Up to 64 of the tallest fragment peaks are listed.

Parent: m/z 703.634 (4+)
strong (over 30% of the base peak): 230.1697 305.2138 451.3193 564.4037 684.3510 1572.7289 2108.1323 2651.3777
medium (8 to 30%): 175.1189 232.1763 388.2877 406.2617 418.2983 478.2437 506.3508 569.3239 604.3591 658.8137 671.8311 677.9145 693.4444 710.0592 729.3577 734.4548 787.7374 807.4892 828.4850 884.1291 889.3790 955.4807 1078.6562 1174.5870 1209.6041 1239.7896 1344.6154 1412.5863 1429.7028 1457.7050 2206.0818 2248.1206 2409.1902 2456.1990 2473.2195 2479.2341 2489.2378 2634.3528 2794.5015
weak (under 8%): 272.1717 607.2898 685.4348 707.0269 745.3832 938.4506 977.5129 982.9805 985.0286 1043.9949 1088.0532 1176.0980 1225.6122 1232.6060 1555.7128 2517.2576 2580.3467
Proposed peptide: [TMTpro]-TYDRDNSGMIDK[TMTpro]NELK[TMTpro]
ID confidence: 0.99
Mods: a TMTpro tag on the N-terminus, a TMTpro tag on K12 and a TMTpro tag on K16 | Chemical formula: C102[13C]21H202N26[15N]6O39S | Monoisotopic mass: 2810.5054 Da | Bond coverage: 13 of 15 | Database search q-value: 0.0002 | From protein: Programmed cell death protein 6 (Pdcd6, P12815) | Location: 101-116 | Organism: Mus musculus | Precursor neutral mass: 2810.507 Da | Residues whose order the peaks leave open: R4-D5, N6-S7
Ions assigned:
- b_11, 1572.7289
- y_1, 451.3193
- cleaved tag, 305.2138
- y_2, 564.4037
- b_3, 684.3510
- y_5, 1239.7896
- b_9, 1344.6154
- y_4, 807.4892
- b_5^2, 478.2437
- y_3, 693.4444
- b_5, 955.4807
- b_14, 2248.1206
- y_6^2, 677.9145
- y_13^3, 710.0592
- y_7^2, 734.4548
- b_1, 406.2617
- b_2, 569.3239
- b_15^3, 787.7374
- a_10, 1429.7028
- b_10^2, 729.3577
- b_10, 1457.7050
- y_9^2, 828.4850
- b_13^3, 707.0269
- b_5-NH3, 938.4506
- b_8^2, 607.2898
- b_11-NH3, 1555.7128

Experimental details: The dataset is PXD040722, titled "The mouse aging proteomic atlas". Organism(s): Mus musculus. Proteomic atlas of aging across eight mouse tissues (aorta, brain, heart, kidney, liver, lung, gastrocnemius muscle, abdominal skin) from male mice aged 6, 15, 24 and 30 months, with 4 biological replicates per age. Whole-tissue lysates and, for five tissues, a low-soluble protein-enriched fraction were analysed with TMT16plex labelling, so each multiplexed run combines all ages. Sample details: strain: C57BL/6J; genotype: wild type; mixed in run: ages 6, 15, 24 and 30 months. Protein cleavage by trypsin. Data were collected on Orbitrap Fusion Lumos.